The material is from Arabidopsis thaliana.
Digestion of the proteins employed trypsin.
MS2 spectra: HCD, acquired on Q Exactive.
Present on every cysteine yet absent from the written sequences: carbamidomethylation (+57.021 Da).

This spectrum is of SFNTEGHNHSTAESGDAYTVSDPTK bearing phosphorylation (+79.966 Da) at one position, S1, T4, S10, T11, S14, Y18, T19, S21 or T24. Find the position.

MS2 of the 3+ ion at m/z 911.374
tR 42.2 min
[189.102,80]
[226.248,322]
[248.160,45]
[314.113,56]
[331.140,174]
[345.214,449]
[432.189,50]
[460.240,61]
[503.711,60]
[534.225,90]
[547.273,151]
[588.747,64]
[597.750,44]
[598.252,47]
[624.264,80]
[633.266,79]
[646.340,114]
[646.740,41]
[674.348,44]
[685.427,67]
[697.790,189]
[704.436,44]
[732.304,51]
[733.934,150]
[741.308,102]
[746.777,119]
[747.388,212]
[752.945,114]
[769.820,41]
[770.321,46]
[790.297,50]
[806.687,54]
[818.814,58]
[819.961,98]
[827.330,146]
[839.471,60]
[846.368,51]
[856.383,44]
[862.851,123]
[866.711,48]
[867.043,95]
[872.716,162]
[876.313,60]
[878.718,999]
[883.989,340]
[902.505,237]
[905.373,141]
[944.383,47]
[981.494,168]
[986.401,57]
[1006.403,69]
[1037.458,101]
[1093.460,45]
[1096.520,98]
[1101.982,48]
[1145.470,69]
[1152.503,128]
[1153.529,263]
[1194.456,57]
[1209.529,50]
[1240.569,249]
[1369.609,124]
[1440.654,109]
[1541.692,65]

The modification is on S1: S(+79.97)FNTEGHNHSTAESGDAYTVSDPTK. Checked against y22++ at 1152.503 and y23++ at 1209.529: S1 fits, no fit for T4. Localization to S1 is in line with y20++ at 1037.458, y22++ at 1152.503 and y23++ at 1209.529; localization to S10 is not. A fit to y20++ at 1037.458, y22++ at 1152.503 and y15 at 1541.692 is obtained with S1 and not with T11.

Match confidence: near certain, 98%
Assignments: parent-H3PO4+++ = 878.718, y3 = 345.214, y11 = 1153.529, y12 = 1240.569, y7 = 747.388, b13-H3PO4++ = 697.790, b3-H3PO4 = 331.140, y9 = 981.494, y5 = 547.273, b16-H3PO4++ = 827.330, parent-H2O+++ = 905.373, y22++ = 1152.503, y13 = 1369.609, b17-H3PO4++ = 862.851, b13++ = 746.777, y6 = 646.340, y14 = 1440.654, b14-H3PO4++ = 741.308, y20++ = 1037.458, y10 = 1096.520, b12-H3PO4++ = 633.266, b22-H3PO4++ = 1145.470, b9-H3PO4 = 1006.403, y15 = 1541.692, y4 = 460.240, b9-H3PO4++ = 503.711, b16++ = 876.313, b15++ = 818.814, b22++ = 1194.456, y23+++ = 806.687, b14++ = 790.297, b4-H3PO4 = 432.189, y23++ = 1209.529, y21++ = 1101.982, b11-H3PO4++ isotope = 598.252, b18-H3PO4++ = 944.383, b15-H3PO4++ isotope = 770.321, y2 = 248.160, b11-H3PO4++ = 597.750, b15-H3PO4++ = 769.820, b11++ = 646.740